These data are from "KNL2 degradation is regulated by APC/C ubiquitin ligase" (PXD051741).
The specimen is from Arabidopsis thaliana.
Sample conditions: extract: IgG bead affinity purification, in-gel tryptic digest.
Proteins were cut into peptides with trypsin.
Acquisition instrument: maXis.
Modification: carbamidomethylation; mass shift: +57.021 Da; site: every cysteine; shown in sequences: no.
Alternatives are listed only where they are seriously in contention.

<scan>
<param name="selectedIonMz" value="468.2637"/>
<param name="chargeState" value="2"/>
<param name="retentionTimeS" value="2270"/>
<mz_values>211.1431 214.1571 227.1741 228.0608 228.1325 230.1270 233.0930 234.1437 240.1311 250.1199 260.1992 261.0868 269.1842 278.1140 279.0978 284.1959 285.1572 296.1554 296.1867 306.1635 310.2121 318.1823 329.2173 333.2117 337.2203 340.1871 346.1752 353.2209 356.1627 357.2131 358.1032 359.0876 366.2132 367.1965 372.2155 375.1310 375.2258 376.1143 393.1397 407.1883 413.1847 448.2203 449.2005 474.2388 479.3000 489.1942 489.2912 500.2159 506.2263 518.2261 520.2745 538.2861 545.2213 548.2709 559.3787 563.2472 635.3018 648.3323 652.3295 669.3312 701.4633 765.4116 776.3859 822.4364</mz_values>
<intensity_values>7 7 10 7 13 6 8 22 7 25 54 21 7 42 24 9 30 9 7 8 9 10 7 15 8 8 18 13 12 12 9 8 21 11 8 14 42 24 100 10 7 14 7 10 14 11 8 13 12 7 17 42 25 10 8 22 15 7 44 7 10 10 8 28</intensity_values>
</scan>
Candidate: LNGIYDIK [99%]
Molecular formula: C43H70N10O13
Monoisotopic mass: 934.5124 Da
Error: +0.5 ppm
Explained intensity: 24%
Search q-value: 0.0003
Observed mass: 934.513 Da
Assigned peaks: 228.1325 is b2 | 260.1992 is y2 | 285.1572 is b3 | 357.2131 is y3-H2O | 375.2258 is y3 | 448.2203 is internal-NGIY | 520.2745 is y4-H2O | 538.2861 is y4 | 822.4364 is y7